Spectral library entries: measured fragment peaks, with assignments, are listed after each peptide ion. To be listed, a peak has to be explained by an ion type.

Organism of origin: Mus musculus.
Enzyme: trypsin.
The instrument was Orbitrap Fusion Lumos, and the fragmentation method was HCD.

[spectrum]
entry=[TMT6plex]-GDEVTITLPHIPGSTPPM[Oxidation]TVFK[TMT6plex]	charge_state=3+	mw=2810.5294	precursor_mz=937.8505
#m/z  Abund  label
120.08  9.1  immonium F
207.12  46.6  internal PH-CO
230.17  49.0  cleaved tag
235.12  50.6  internal PH
348.20  11.7  internal LPH
376.28  48.4  y1
402.22  10.1  b2
500.81  26.7  y7-CH4SO^2
523.34  30.9  y2
531.26  18.4  b3
532.80  26.5  y7^2
622.41  14.1  y3
630.33  34.6  b4
646.86  30.9  b10^2
713.37  22.1  b5-H2O
723.46  14.2  y4
731.38  52.1  b5
806.50  7.3  y5-CH4SO
816.46  8.1  a6
826.45  8.9  b6-H2O
844.46  45.7  b6
903.55  30.3  y6-CH4SO
917.51  6.9  a7
927.50  93.0  b7-H2O
945.51  90.7  b7
967.55  7.0  y6
1000.60  88.4  y7-CH4SO
1030.60  8.6  a8
1040.58  65.1  b8-H2O
1058.59  100.0  b8
1064.60  20.0  y7
1101.65  7.7  y8-CH4SO
1245.70  6.8  y10-CH4SO
1292.71  14.7  b10
1342.76  76.2  y11-CH4SO
1406.76  22.0  y11
Match confidence: confident, 99%

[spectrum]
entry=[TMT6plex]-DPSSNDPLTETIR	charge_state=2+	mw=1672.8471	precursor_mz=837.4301
#m/z  Abund  label
175.12  8.7  y1
183.15  1.7  internal PL-CO
187.14  1.8  internal LT-CO
211.14  1.3  internal PL
215.14  1.2  internal LT
230.17  9.7  cleaved tag
231.10  1.2  internal TE
271.18  1.8  y2-NH3
288.20  1.5  y2
294.18  2.6  internal PLT-H2O
312.19  2.7  internal PLT
314.13  1.4  internal TET-H2O
332.15  1.2  internal TET
345.20  38.5  b1
372.22  1.3  y3-NH3
389.25  6.6  y3
441.23  1.8  internal PLTE
501.19  5.8  internal PSSND
518.29  1.4  y4
529.28  3.2  b3
542.28  1.9  internal PLTET
616.31  1.9  b4
619.34  2.0  y5
730.36  4.2  b5
811.47  4.7  y7-H2O
812.45  4.0  y7-NH3
827.37  2.7  b6-H2O
828.36  1.4  b6-NH3
828.43  3.5  p-H2O^2
829.48  100.0  y7
845.38  50.5  b6
942.44  1.4  b7
944.50  1.7  y8
1027.53  1.7  a8
1055.52  4.5  b8
1058.55  1.8  y9
1138.56  1.8  b9-H2O
1145.58  2.3  y10
1156.57  1.3  b9
1232.61  3.0  y11
1311.65  4.0  y12-H2O
1312.64  2.5  y12-NH3
1329.66  47.0  y12
1368.65  1.5  b11-H2O
1386.66  1.4  b11
Match confidence: confident, 99%

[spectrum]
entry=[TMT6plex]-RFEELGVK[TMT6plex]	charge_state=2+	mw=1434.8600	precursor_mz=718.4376
#m/z  Abund  label
230.17  28.9  cleaved tag
376.28  21.4  y1
386.27  11.1  b1
475.34  3.3  y2
516.31  2.7  b2-NH3
532.37  11.9  y3
533.34  2.1  b2
634.39  3.9  a3
645.36  6.1  b3-NH3
645.45  14.7  y4
662.38  11.1  b3
709.43  7.4  p-H2O^2
709.92  100.0  p-NH3^2
756.48  2.5  y5-H2O
763.43  5.4  a4
774.40  13.9  b4-NH3
774.49  10.5  y5
791.43  14.5  b4
876.51  2.6  a5
885.53  2.3  y6-H2O
887.48  8.1  b5-NH3
903.53  6.2  y6
904.51  4.0  b5
944.50  9.6  b6-NH3
961.53  6.4  b6
1032.60  17.4  a7
1043.57  7.5  b7-NH3
1050.60  18.8  y7
1060.60  9.9  b7
Match confidence: confident, 99%

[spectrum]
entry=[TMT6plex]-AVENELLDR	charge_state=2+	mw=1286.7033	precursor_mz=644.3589
#m/z  Abund  label
158.09  8.0  y1-NH3
175.12  87.1  y1
226.08  2.0  internal EN-H2O
229.12  4.4  internal VE
230.17  41.6  cleaved tag
244.09  7.0  internal EN
273.12  12.3  y2-NH3
273.21  13.8  a1
290.15  5.6  y2
301.21  31.1  b1
357.18  3.4  internal NEL
372.28  6.7  a2
373.14  3.7  internal ENE
386.20  8.9  y3-NH3
400.28  21.3  b2
403.23  3.6  y3
472.20  4.0  internal VENE
499.29  2.3  y4-NH3
501.32  3.9  a3
516.31  26.0  y4
529.32  27.0  b3
635.35  5.9  p-H2O^2
635.85  3.5  p-NH3^2
742.37  6.2  y6-NH3
744.41  24.8  a5
755.38  2.1  b5-NH3
759.40  24.1  y6
772.40  100.0  b5
857.49  9.0  a6
868.46  4.0  b6-NH3
870.43  1.8  y7-H2O
885.49  42.0  b6
888.44  18.1  y7
987.51  28.2  y8
998.57  11.0  b7
1096.57  2.0  b8-NH3
1113.60  30.3  b8
Match confidence: confident, 99%